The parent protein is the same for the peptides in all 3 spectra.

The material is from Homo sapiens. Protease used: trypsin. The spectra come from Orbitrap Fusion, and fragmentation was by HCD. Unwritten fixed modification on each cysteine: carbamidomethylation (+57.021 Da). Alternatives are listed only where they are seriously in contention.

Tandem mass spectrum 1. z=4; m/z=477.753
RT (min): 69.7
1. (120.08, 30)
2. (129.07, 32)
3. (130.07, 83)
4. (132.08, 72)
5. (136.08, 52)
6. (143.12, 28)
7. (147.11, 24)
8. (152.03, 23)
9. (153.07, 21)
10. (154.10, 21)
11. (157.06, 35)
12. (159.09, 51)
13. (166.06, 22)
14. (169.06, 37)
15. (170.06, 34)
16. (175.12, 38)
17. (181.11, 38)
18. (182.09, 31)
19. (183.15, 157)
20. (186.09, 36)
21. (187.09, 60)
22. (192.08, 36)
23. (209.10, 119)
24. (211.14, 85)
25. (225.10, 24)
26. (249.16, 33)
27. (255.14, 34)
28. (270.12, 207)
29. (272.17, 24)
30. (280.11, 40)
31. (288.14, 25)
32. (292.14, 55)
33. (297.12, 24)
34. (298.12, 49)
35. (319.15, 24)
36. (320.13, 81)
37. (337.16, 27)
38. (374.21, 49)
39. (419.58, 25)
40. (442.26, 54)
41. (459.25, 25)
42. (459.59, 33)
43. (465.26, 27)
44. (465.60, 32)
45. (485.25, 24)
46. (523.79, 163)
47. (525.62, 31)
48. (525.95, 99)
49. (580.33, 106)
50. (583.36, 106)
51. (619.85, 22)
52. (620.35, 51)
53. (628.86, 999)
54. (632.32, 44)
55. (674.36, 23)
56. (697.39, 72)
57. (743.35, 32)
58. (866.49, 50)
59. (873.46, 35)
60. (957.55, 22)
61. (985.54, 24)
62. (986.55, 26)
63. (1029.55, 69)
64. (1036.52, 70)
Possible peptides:
* EWQAHPLYGSRPTLPR (0.99)
Labelled peaks:
m/z 136.08: Y immonium
m/z 159.09: W immonium
m/z 175.12: y1
m/z 181.11: int(AH-28)
m/z 183.15: int(PL-28)
m/z 209.10: int(AH)
m/z 211.14: int(PL)
m/z 255.14: y2-17
m/z 272.17: y2
m/z 288.14: a2
m/z 298.12: b2-18
m/z 337.16: int(QAH)
m/z 374.21: int(PLY)
m/z 419.58: y11^3
m/z 442.26: y8^2
m/z 465.26: y12^3
m/z 465.60: y12^3 iso1
m/z 523.79: y9^2
m/z 580.33: y10^2
m/z 583.36: y5
m/z 619.85: y11-18^2
m/z 620.35: y11-17^2
m/z 628.86: y11^2
m/z 674.36: int(PLYGSR)
m/z 697.39: y12^2
m/z 866.49: y8-17
m/z 1029.55: y9-17

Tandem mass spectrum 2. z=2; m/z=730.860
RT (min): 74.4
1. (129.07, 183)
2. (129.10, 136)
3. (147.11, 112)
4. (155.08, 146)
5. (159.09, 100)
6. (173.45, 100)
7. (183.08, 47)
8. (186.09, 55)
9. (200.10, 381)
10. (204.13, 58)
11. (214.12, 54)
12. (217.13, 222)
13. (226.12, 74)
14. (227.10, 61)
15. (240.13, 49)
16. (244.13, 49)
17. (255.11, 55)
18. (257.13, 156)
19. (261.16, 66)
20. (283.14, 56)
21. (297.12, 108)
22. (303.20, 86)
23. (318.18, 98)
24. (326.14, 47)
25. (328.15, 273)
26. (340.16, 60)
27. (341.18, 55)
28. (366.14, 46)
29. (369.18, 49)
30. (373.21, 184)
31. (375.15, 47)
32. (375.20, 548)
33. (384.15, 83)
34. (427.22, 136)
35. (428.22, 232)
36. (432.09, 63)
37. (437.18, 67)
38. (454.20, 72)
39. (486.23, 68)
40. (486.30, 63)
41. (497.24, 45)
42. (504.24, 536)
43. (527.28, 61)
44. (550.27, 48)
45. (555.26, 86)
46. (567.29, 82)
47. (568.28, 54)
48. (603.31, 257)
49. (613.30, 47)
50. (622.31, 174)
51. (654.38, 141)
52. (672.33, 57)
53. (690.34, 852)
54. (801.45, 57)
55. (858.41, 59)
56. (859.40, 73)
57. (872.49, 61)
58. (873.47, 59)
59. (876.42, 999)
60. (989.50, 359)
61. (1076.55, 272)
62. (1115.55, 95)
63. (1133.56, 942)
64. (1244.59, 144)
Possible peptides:
* AGAQGSLWSVEGGNK (0.99)
Labelled peaks:
m/z 129.07: b2
m/z 129.10: y1-18
m/z 147.11: y1
m/z 159.09: W immonium
m/z 186.09: int(QG)
m/z 200.10: b3
m/z 244.13: y2-17
m/z 257.13: int(GAQ)
m/z 261.16: y2
m/z 318.18: y3
m/z 375.20: y4
m/z 454.20: b6-18
m/z 486.23: y5-18
m/z 504.24: y5
m/z 603.31: y6
m/z 622.31: y12-18^2
m/z 672.33: y7-18
m/z 690.34: y7
m/z 858.41: b9
m/z 859.40: y8-17
m/z 876.42: y8
m/z 989.50: y9
m/z 1076.55: y10
m/z 1115.55: y11-18
m/z 1133.56: y11
m/z 1244.59: y12-17

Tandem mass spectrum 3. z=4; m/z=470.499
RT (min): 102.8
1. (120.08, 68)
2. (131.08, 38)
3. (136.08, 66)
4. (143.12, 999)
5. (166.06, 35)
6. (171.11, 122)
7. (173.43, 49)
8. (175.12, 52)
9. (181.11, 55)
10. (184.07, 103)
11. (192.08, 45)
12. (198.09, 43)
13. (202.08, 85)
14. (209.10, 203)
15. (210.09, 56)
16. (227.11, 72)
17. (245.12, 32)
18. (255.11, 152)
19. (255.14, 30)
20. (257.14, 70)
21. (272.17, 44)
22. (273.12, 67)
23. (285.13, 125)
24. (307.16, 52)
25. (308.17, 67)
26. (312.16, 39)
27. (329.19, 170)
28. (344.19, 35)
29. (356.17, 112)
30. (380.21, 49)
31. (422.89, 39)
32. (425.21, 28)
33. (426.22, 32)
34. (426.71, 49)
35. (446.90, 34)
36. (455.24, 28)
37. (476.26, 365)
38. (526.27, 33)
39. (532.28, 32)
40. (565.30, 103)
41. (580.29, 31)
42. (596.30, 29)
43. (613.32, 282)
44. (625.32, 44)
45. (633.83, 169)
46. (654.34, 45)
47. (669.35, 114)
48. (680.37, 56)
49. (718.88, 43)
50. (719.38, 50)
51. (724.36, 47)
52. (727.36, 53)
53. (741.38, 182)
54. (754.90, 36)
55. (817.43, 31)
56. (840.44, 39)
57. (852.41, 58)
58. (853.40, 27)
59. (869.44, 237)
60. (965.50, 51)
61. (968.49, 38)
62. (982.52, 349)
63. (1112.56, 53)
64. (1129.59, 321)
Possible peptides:
* GIGGSAVAHFLQQHFGPR (0.99)
Labelled peaks:
m/z 120.08: F immonium
m/z 143.12: a2
m/z 171.11: b2
m/z 175.12: y1
m/z 181.11: int(AH-28)
m/z 184.07: int(GGS-18)
m/z 202.08: int(GGS)
m/z 209.10: int(AH)
m/z 255.14: y2-17
m/z 257.14: int(HF-28)
m/z 272.17: y2
m/z 273.12: int(GGSA)
m/z 285.13: int(HF)
m/z 307.16: y5^2
m/z 308.17: int(VAH)
m/z 312.16: y3-17
m/z 329.19: y3
m/z 356.17: int(AHF)
m/z 422.89: y10^3
m/z 425.21: b6-18
m/z 426.71: y7-17^2
m/z 455.24: int(VAHF)
m/z 476.26: y4
m/z 526.27: int(HFLQ)
m/z 532.28: y14^3
m/z 565.30: y9^2
m/z 625.32: b13-17^2
m/z 633.83: b13^2
m/z 669.35: y11^2
m/z 718.88: y12^2
m/z 719.38: y12^2 iso1
m/z 741.38: y6
m/z 852.41: y7-17
m/z 869.44: y7
m/z 965.50: y8-17
m/z 982.52: y8
m/z 1112.56: y9-17
m/z 1129.59: y9

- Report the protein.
  Prenylcysteine oxidase 1-like (PCYOX1L, Q8NBM8).

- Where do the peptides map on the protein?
  GIGGSAVAHFLQQHFGPR (35-52), AGAQGSLWSVEGGNK (233-247), EWQAHPLYGSRPTLPR (421-436).

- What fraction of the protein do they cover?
  In residues: 49 of 494, or 10%.